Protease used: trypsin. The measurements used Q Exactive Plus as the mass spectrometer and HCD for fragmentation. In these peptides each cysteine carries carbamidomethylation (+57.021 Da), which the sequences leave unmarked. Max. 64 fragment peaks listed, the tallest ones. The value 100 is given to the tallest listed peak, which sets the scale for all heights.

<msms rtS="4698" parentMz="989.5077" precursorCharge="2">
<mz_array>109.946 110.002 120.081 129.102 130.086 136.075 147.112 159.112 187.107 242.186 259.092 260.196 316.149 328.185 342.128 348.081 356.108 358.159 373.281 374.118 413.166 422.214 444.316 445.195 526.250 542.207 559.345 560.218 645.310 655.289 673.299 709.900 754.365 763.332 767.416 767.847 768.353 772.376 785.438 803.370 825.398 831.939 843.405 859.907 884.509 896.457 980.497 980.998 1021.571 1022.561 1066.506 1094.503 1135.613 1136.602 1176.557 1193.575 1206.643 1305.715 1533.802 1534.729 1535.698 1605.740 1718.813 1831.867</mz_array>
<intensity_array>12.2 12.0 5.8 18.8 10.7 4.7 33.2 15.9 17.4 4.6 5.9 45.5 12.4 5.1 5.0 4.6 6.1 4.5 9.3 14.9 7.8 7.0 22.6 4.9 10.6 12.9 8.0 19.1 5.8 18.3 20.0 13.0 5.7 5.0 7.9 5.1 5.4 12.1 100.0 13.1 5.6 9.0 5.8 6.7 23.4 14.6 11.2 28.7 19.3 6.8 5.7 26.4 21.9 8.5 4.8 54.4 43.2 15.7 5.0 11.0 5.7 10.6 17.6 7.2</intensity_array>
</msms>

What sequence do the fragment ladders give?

Precursor neutral mass is 1977.001 Da (m/z 989.5077, charge state 2+).

Series: y; read from: C-terminus; start: water plus a proton (19.018):
y1 147.112: +128.094 = K
y2 260.196: +113.084 = L/I
y3 373.281: +113.085 = L/I
y4 444.316: +71.035 = A
y5 559.345: +115.029 = D
y7 785.438: +226.093 = a gap that may be E + P (this step gives no order)
y8 884.509: +99.071 = V
y9 1021.571: +137.062 = H
y10 1135.613: +114.042 = N
y11 1206.643: +71.030 = A
y12 1305.715: +99.072 = V
Whole peptide (MH+) minus the last y ion: 672.29 = a stretch of undetermined residues

b fragments, read from the N-terminus, starting with one proton (1.007):
b2 187.107: +186.100 = a gap that may be S + V (this step gives no order)
b3 316.149: +129.042 = E
b4 445.195: +129.046 = E
b5 560.218: +115.023 = D
b6 673.299: +113.081 = L/I
b7 772.376: +99.077 = V
b8 843.405: +71.029 = A
b10 1094.503: +251.098 = a gap that may be H + N (this step gives no order)
b11 1193.575: +99.072 = V
b? 1605.740: +412.165 = a stretch of undetermined residues
b? 1718.813: +113.073 = L/I
How far from the last b ion to MH+ minus water? 241.18 = a gap that may be K + L/I (this step gives no order)

Together the steps give (186.100 Da)EEDLVANHV(226.093 Da)DALLK, with each open stretch written as its mass. I and L are not distinguished.

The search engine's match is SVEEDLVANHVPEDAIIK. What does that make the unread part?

186.100 Da is SV, whose residues add up to 186.100.
226.093 Da is PE, whose residues add up to 226.095.
Its calculated mass is 1977.005 Da, and the precursor gives 1977.001.

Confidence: high
Peak assignments: y1-H2O+ (129.10), y1-NH3+ (130.09), y1+ (147.11), a2+ (159.11), b2+ (187.11), y2-H2O+ (242.19), int EE (259.09), y2+ (260.20), b3+ (316.15), int DLV (328.19), int PED (342.13), int EED-H2O (356.11), int VEE (358.16), y3+ (373.28), int EED (374.12), int PEDA (413.17), int VANH (422.21), y4+ (444.32), b4+ (445.20), int PEDAI (526.25), b5-H2O+ (542.21), y5+ (559.35), b5+ (560.22), a6+ (645.31), b6-H2O+ (655.29), b6+ (673.30), y13++ (709.90), b7-H2O+ (754.37), y14++ (767.42), b14++ (767.85), b14++ iso1 (768.35), b7+ (772.38), y7+ (785.44), b15++ (803.37), b8-H2O+ (825.40), y15++ (831.94), b8+ (843.41), b16++ (859.91), y8+ (884.51), y16++ (896.46), p-H2O++ (980.50), p-NH3++ (981.00), y9+ (1021.57), a10+ (1066.51), b10+ (1094.50), y10+ (1135.61), b11-NH3+ (1176.56), b11+ (1193.58), y11+ (1206.64), y12+ (1305.72), y14+ (1533.80), b15+ (1605.74), b16+ (1718.81)